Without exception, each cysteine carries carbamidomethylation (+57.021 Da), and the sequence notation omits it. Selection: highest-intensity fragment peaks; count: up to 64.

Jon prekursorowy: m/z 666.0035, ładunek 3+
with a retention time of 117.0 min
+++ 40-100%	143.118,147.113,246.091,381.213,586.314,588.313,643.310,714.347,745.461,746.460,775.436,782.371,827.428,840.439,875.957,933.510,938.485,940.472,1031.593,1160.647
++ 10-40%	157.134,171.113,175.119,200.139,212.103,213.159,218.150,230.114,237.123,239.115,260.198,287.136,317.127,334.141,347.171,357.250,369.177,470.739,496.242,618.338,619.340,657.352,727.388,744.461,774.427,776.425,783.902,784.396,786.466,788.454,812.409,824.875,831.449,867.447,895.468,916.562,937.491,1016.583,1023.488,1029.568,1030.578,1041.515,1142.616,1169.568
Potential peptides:
1. GGMALRPEQTQLAFDYAK (prob. 0.99)
Modifications: none
Calculated monoisotopic mass: 1994.9884 Da
Error: +0.1 ppm
Bond coverage: 14 of 17
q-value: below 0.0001
Precursor neutral mass: 1994.989 Da
Assignments: 714.347 -> y6 | 827.428 -> y7 | 875.957 -> y15++ | 147.113 -> y1 | 643.310 -> y5 | 586.314 -> b6 | 840.439 -> y14++ | 246.091 -> b3 | 940.472 -> b9 | 381.213 -> y3 | 230.114 -> int(QT) | 218.150 -> y2 | 496.242 -> y4 | 867.447 -> y15-NH3++ | 1169.568 -> b11 | 317.127 -> b4 | 334.141 -> int(AFD) | 1041.515 -> b10 | 783.902 -> y13++ | 470.739 -> b9++ | 212.103 -> int(QT-H2O) | 812.409 -> b8 | 200.139 -> y2-H2O

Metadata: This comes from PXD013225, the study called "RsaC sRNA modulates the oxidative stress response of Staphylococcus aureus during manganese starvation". Biological source: Staphylococcus aureus. Conditions of this sample: material: cytoplasmic proteins; method: label-free nanoLC-MS/MS. Protein digestion was performed with trypsin.